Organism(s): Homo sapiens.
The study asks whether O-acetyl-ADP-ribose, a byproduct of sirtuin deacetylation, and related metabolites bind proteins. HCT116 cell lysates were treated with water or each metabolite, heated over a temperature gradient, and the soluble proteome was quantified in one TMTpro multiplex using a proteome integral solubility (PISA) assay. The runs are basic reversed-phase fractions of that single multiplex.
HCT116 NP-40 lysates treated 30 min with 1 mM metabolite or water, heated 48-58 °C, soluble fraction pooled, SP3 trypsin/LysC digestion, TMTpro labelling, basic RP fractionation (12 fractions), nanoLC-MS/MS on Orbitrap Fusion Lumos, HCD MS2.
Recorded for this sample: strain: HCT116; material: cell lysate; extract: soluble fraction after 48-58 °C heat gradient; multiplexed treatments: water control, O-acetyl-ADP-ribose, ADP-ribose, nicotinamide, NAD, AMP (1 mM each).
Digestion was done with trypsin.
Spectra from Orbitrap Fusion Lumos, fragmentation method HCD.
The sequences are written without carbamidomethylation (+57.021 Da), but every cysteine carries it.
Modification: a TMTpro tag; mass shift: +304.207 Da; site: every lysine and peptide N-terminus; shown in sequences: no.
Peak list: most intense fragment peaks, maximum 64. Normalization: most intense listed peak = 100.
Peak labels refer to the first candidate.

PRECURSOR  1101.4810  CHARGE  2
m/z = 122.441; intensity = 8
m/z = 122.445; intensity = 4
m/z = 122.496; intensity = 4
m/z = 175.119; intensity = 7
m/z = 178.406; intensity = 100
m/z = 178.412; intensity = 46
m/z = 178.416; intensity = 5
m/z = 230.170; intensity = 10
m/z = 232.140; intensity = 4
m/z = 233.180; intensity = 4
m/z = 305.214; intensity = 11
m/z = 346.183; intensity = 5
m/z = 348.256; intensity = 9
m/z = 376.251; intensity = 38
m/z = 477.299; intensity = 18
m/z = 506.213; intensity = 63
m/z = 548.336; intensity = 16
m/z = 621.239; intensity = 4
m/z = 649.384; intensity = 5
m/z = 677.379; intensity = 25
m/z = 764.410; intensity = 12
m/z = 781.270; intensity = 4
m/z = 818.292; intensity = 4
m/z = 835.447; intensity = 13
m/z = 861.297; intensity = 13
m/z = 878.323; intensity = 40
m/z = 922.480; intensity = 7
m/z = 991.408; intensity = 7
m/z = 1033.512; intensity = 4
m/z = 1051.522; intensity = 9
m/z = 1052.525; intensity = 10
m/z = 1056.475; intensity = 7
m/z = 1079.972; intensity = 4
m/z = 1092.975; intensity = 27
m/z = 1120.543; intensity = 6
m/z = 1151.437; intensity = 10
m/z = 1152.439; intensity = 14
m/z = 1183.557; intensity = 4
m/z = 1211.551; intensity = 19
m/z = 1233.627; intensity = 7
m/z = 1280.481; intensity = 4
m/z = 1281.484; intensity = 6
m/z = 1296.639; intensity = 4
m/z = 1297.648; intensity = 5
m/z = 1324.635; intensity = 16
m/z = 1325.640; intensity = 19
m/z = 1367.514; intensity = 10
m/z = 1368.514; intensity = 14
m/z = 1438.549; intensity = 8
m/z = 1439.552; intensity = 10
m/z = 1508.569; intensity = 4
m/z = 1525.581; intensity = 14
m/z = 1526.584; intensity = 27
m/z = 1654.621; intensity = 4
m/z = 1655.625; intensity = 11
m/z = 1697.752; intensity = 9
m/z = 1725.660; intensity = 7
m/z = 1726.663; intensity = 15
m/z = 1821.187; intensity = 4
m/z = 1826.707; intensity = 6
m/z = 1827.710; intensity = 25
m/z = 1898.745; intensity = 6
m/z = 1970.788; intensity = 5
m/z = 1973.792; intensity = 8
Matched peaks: 175.119: y1 | 232.140: y2 | 346.183: y3 | 506.213: y4 | 621.239: y5 | 781.270: y6 | 878.323: y7 | 991.408: y8 | 1151.437: y9 | 1280.481: y10 | 1367.514: y11 | 1438.549: y12 | 1525.581: y13 | 1654.621: y14 | 1725.660: y15 | 1826.707: y16 | 376.251: b1 | 477.299: b2 | 548.336: b3 | 677.379: b4 | 764.410: b5 | 835.447: b6 | 922.480: b7 | 1051.522: b8 | 1211.551: b9 | 1324.635: b10 | 861.297: y7-NH3 | 1033.512: b8-H2O | 348.256: a1 | 649.384: a4 | 1183.557: a9 | 1296.639: a10 | 1092.975: parent-NH3++ | 305.214: intact tag | 1052.525: b8 M+1 | 1152.439: y9 M+1 | 1297.648: a10 M+1 | 1325.640: b10 M+1 | 1368.514: y11 M+1 | 1439.552: y12 M+1
Potential peptides: {"ATAESASECLPCDCNGR": "high"}
Molecular formula: C79[13C]7H141N25[15N]2O34S3; Explained intensity: 61%; Bond coverage: 16 of 16; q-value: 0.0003; Organism: Homo sapiens; Observed mass: 2200.947 Da; Residues whose order the peaks leave open: none